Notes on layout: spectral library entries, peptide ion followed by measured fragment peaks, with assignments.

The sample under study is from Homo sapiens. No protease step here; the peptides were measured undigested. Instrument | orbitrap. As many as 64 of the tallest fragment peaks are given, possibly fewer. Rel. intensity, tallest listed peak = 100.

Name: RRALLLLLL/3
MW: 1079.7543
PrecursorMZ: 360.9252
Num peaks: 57
111.044 1
119.049 1
120.081 4
123.080 1
129.102 4
132.102 24 y1
136.076 5
199.180 1
215.128 3
245.186 3 y2
248.677 1
257.231 2
301.142 1
305.219 5
313.209 1 b2
343.153 1
343.189 1
356.251 2 a3
384.246 2 b3
418.303 4
469.335 4 a4
480.304 4 b4-NH3
497.330 7 b4
514.357 1
551.366 1
565.393 1
568.392 1
582.419 32 a5
593.388 8 b5-NH3
594.420 4
607.313 2
610.414 43 b5
627.441 1
636.456 1
653.482 1
664.449 1
674.289 1
675.292 2
678.478 3
679.515 1
681.477 2
695.504 69 a6
706.472 12 b6-NH3
707.510 3
723.498 100 b6
739.290 2
749.539 1
754.381 1
770.376 6
791.561 3
792.585 1
808.588 46 a7
819.556 4 b7-NH3
836.583 44 b7
917.443 2
921.671 4 a8
949.666 2 b8
Reliability: very strong

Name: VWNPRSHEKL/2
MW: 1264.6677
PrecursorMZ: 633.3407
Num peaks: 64
110.071 25 imm H
120.081 6
127.087 70
129.102 66
130.065 11
132.081 17
136.076 8
141.055 6
147.113 6
159.092 36 imm W
187.087 19
214.098 6
225.098 4 int SH
227.034 7
240.134 21 int EK-H2O
243.171 8 y2-NH3
254.161 4 int PR
258.147 6 int EK
258.161 47 a2
260.198 20 y2
267.109 4 int HE
284.103 15
286.155 30 b2
301.130 13 int WN
368.201 6 int NPR
389.241 4 y3
400.198 6 b3
405.154 8
425.269 5
433.746 4 y7²⁺
503.748 7 b8²⁺
564.301 5
576.293 4
590.268 4
607.295 11 int PRSHE
613.329 7 y5
653.351 6 b5
693.344 5
704.312 6
718.364 5
721.336 18
735.389 42 int PRSHEK
740.384 5 b6
750.378 4
753.402 6
769.430 9 y6
778.377 7
849.439 84
866.484 67 y7
877.443 32 b7
907.418 12
962.514 9 y8-H2O
963.502 21 y8-NH3
978.490 41 a8
980.527 100 y8
1006.485 35 b8
1023.512 6
1035.512 26
1053.521 4
1134.578 10 b9
1166.608 55 y9
1179.583 10
1179.690 4
1265.663 17
Reliability: very strong

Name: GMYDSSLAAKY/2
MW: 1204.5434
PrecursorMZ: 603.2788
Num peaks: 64
110.071 57
113.071 49
116.071 5
120.081 55
127.039 16
129.102 100
133.061 11
133.086 13
136.076 99 imm Y
157.097 9
157.108 7
161.074 18 a2
165.055 7
166.086 12
173.128 7
182.081 9 y1
185.092 5
185.165 23
189.069 5 b2
200.139 13
201.124 6
203.081 8
213.160 6
215.139 4
226.119 4
227.028 4
235.119 6
251.103 5
254.161 4
267.109 4
270.145 8
272.172 5
279.098 5
291.121 4
310.177 13 y2
324.648 8
346.151 5
359.192 4
364.161 5
371.240 7
381.214 7 y3
385.173 4
408.693 5
444.223 4
452.251 6 y4
483.210 4
501.220 15
517.239 4
535.252 5
571.272 4
575.330 18
648.290 7
739.399 6 y7
771.462 12
854.425 6 y8
985.543 7
1011.539 10
1017.488 5 y9
1028.563 23
1050.538 4
1124.620 16
1141.647 80
1179.489 4
1205.647 15
Reliability: very strong